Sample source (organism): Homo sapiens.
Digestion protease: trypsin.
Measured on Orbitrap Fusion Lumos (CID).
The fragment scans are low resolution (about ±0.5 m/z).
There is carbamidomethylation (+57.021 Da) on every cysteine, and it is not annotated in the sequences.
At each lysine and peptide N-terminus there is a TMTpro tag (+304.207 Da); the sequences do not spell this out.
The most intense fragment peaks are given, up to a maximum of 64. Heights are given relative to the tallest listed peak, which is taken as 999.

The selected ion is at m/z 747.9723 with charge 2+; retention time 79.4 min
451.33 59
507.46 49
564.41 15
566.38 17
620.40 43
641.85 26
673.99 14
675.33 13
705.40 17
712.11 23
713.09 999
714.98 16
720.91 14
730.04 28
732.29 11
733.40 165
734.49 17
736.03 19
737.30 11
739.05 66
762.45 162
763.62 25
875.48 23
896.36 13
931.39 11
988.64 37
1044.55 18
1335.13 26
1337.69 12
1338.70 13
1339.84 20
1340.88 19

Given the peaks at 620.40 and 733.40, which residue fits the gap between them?
The step is 113.00; leucine or isoleucine (L/I) has residue mass 113.08 and matches it.

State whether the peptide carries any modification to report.
No reportable modification.

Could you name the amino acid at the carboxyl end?
Lysine, symbol K.

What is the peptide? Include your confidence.
SDLIPTIK
P(correct): 98%

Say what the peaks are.
b4 at 733.40 | y4 at 762.45 | precursor-18^2 at 739.05 | y1 at 451.33 | b3 at 620.40 | y6 at 988.64 | y4+i at 763.62 | y5 at 875.48 | b4+i at 734.49 | y2 at 564.41

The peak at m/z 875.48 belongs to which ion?
m/z 875.48 = y5; the last 5 residues (IPTIK), charge 1+.

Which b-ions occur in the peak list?
b3 and b4.